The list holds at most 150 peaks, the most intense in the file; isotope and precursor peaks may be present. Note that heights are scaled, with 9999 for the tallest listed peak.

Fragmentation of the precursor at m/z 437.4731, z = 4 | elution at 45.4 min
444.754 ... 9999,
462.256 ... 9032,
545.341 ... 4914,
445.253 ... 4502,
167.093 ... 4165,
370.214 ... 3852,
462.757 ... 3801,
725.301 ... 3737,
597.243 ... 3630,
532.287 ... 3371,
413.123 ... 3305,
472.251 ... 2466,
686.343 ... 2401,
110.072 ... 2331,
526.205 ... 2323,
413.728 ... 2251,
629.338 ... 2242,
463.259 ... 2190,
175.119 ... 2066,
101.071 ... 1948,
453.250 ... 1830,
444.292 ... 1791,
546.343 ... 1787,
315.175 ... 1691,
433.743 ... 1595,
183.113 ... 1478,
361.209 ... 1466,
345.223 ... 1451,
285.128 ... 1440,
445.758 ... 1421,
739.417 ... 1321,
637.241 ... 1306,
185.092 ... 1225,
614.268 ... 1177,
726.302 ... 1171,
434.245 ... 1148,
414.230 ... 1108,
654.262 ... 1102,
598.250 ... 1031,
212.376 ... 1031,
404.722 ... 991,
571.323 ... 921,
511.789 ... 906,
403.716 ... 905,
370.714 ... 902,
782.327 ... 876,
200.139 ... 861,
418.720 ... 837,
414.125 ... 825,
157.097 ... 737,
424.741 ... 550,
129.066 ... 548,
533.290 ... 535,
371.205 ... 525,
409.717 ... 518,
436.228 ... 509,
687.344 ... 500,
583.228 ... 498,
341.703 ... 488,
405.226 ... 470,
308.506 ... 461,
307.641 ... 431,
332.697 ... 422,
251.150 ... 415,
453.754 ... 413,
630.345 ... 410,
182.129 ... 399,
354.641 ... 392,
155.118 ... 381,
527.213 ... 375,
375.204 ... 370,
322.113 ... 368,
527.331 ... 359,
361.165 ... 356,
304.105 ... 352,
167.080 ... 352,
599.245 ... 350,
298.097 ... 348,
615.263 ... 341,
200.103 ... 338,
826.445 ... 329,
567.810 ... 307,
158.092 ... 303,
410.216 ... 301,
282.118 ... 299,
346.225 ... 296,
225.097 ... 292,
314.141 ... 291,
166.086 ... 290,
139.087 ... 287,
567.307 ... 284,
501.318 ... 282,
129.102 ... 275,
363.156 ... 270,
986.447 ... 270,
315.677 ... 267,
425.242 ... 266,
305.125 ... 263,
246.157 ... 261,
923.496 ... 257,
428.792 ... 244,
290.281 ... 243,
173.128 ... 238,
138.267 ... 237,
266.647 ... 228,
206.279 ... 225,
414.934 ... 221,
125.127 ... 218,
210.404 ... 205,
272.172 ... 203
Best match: DC[+57.0215]HLAQVPSH[+57.0215]TVVAR - highly likely, 90%
Modified residues: carbamidomethylation on C2 and carbamidomethylation on H10; Formula: C73H119N25O23S; Calculated mass: 1745.8631 Da; Share of listed intensity explained: 54%; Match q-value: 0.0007; Order not fixed by the main ion series: D1-H3
Ion assignments:
462.26	y8++
545.34	y5
370.21	y6++
462.76	y8++ isotope
725.30	b6
597.24	b5
413.12	b3
110.07	imm(H)
526.21	b4
413.73	y7++
463.26	y8++ 2nd isotope
175.12	y1
101.07	imm(Q)
453.25	y8-H2O++
444.29	y4
546.34	y5 isotope
361.21	y6-H2O++
345.22	y3
739.42	y6
185.09	int PS
726.30	b6 isotope
414.23	y7++ isotope
598.25	b5 isotope
404.72	y7-H2O++
511.79	y9++
370.71	y6++ isotope
414.13	b3 isotope
157.10	int PS-CO
405.23	y7-H2O++ isotope
308.51	y8+++
251.15	int HL
453.75	y8-H2O++ isotope
354.64	b6-NH3++
527.21	b4 isotope
527.33	y5-H2O
167.08	int PS-H2O
298.10	int C[+57.0215]H
200.10	int AQ
826.45	y7
567.81	y10-NH3++ isotope
158.09	y1-NH3
282.12	int SH[+57.0215]
346.23	y3 isotope
567.31	y10-NH3++
363.16	b6++
246.16	y2
923.50	y8

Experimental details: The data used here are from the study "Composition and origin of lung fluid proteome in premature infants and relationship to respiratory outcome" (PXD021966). In terms of species, the sample is from Homo sapiens. Recorded for this sample: material: blood plasma; clinical group: intubated premature infant with lung injury. Proteins were digested with trypsin. MS2 spectra: HCD, acquired on Q Exactive.